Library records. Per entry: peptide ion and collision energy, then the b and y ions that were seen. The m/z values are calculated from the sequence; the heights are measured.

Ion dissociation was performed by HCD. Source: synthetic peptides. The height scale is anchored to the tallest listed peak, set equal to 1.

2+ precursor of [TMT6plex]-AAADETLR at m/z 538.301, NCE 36
175.119|0.480(y1) 288.203|0.050(y2) 301.207|0.180(b1) 372.244|0.080(b2) 389.251|0.250(y3) 443.282|0.110(b3)
518.293|0.860(y4) 558.308|1.000(b4) 633.320|0.050(y5) 687.351|0.580(b5) 704.357|0.120(y6) 775.394|0.350(y7)
788.399|0.700(b6) 901.483|0.240(b7)

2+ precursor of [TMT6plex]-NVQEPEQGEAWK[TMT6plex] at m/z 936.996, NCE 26
344.213|0.220(b1) 376.276|0.330(y1) 443.282|0.330(b2) 562.355|0.190(y2) 571.340|0.320(b3) 587.309|0.030(y8^2)
633.392|0.270(y3) 700.383|1.000(b4) 762.435|0.040(y4) 797.435|0.020(b5) 819.456|0.160(y5) 926.478|0.140(b6)
947.515|0.130(y6) 1054.537|0.110(b7) 1076.557|0.020(y7) 1173.610|0.820(y8) 1240.601|0.150(b9) 1302.653|0.170(y9)
1311.638|0.120(b10) 1430.711|0.170(y10) 1497.717|0.110(b11) 1529.780|0.080(y11)

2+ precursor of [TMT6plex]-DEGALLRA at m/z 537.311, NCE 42
246.156|0.060(y2) 345.197|0.210(b1) 359.240|0.030(y3) 472.324|0.040(y4) 474.240|0.090(b2) 492.787|0.050(b7^2)
531.261|0.260(b3) 543.361|0.030(y5) 600.383|0.230(y6) 602.298|1.000(b4) 715.382|0.670(b5) 729.425|0.430(y7)
828.466|0.140(b6)

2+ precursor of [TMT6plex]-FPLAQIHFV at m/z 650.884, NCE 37
265.155|0.090(y2) 377.239|0.300(b1) 402.214|0.200(y3) 474.291|0.030(b2) 515.298|0.010(y4) 518.811|0.160(b7^2)
587.375|0.250(b3) 592.345|0.030(b8^2) 658.413|0.360(b4) 786.471|1.000(b5) 899.555|0.510(b6) 924.530|0.020(y8)

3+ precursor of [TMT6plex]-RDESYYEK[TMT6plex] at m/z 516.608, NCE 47
193.639|0.140(b1^2) 251.153|0.570(b2^2) 315.674|0.390(b3^2) 359.190|0.210(b4^2) 376.276|1.000(y1) 386.271|0.130(b1)
440.722|0.140(b5^2) 501.298|0.160(b2) 505.318|0.890(y2) 522.253|0.060(b6^2) 586.775|0.140(b7^2) 630.341|0.110(b3)
668.382|0.520(y3) 717.373|0.110(b4) 880.436|0.120(b5)

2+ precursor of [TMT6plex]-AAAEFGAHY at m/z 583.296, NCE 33
182.081|0.010(y1) 301.207|0.060(b1) 319.140|0.500(y2) 372.244|0.050(b2) 390.177|0.050(y3) 443.282|0.080(b3)
447.199|0.050(y4) 492.759|0.270(b8^2) 572.324|0.320(b4) 594.267|0.050(y5) 719.393|0.120(b5) 776.414|0.570(b6)
847.451|1.000(b7) 865.384|0.010(y8)

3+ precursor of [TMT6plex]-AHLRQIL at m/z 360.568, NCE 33
132.102|0.200(y1) 219.637|0.170(b2^2) 301.207|0.270(b1) 354.229|1.000(b4^2) 418.259|0.750(b5^2) 438.266|0.290(b2)
474.801|0.100(b6^2) 529.346|0.170(y4) 551.350|0.080(b3) 642.430|0.120(y5)

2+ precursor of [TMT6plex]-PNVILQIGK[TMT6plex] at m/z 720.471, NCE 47
376.276|0.252(y1) 433.297|0.586(y2) 441.266|1.000(b2) 540.334|0.919(b3) 546.381|0.263(y3) 653.418|0.495(b4)
674.440|0.131(y4) 766.502|0.242(b5) 787.524|0.141(y5) 894.561|0.141(b6) 900.608|0.040(y6) 1007.645|0.020(b7)

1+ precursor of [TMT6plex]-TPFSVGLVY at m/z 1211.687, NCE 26
331.218|0.190(b1) 575.339|0.120(b3) 662.371|0.200(b4) 761.440|0.410(b5) 818.461|0.210(b6) 881.477|0.270(y8)
931.545|0.660(b7) 1030.613|1.000(b8)

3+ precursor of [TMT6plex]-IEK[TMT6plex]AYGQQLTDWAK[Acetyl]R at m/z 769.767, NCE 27
175.119|0.220(y1) 343.254|0.100(b1) 345.224|0.030(y2) 415.281|0.070(b3^2) 416.262|0.040(y3) 450.800|0.120(b4^2)
472.297|0.080(b2) 532.331|0.240(b5^2) 560.842|0.120(b6^2) 602.341|0.750(y4) 624.871|0.240(b7^2) 688.901|0.370(b8^2)
717.368|0.070(y5) 745.443|0.370(b9^2) 795.966|0.100(b10^2) 818.416|0.140(y6) 853.480|1.000(b11^2) 918.502|0.060(y13^2)
931.500|0.090(y7) 946.520|0.050(b12^2) 982.038|0.110(b13^2) 983.023|0.120(y14^2) 1059.558|0.050(y8) 1067.091|0.130(b14^2)
1244.638|0.050(y10) 1248.735|0.020(b7)

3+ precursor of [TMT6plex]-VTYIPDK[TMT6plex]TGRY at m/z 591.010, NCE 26
182.081|0.030(y1) 329.239|0.120(b1) 395.204|0.030(y3) 427.258|1.000(y5^2) 430.286|0.060(b2) 496.251|0.020(y4)
533.298|0.180(y7^2) 589.840|0.060(y8^2) 593.350|0.350(b3) 638.389|0.110(b7^2) 671.372|0.080(y9^2) 688.913|0.050(b8^2)
706.434|0.260(b4) 717.424|0.060(b9^2) 721.896|0.450(y10^2) 918.513|0.550(b6) 1065.589|0.120(y7)